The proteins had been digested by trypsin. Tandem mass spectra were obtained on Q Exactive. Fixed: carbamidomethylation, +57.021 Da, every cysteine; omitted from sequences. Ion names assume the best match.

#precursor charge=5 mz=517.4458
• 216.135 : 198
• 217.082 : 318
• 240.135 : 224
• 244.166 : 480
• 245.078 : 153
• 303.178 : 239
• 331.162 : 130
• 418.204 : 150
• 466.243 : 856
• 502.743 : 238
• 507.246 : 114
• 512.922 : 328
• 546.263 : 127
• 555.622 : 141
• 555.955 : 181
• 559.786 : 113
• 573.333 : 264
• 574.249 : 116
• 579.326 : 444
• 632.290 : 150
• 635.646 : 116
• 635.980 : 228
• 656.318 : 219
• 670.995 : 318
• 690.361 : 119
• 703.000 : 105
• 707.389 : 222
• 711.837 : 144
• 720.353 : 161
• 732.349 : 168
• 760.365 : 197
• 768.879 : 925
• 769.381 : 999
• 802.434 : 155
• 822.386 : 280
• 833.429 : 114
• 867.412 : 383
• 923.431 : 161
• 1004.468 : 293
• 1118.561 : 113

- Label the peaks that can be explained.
  303.178	y2
466.243	y3
579.326	y4
707.389	y5
867.412	y6
1004.468	y7
502.743	y7^2+
656.318	y10^2+
720.353	y11^2+
768.879	y12^2+
512.922	y12^3+
555.622	y13^3+
216.135	b2
331.162	b3
574.249	b5
690.361	y5-NH3
711.837	y11-NH3^2+
760.365	y12-NH3^2+
217.082	internal SE
245.078	internal DE
555.955	y13^3+ M+1
769.381	y12^2+ M+1

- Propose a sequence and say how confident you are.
  SKDENSEEKPQGHLHCQLYQR
How sure: very strong, 99%

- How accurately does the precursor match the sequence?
  m/z calculated: 517.4459. Resulting error: -0.2 ppm.

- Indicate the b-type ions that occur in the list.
  b2, b3 and b5.

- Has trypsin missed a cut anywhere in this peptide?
  The count is 1, after K2.

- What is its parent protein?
  Thymidylate synthase (FUG_LOCUS257824, A0A4E9DYF5, Gibberella zeae), residues 206 to 226.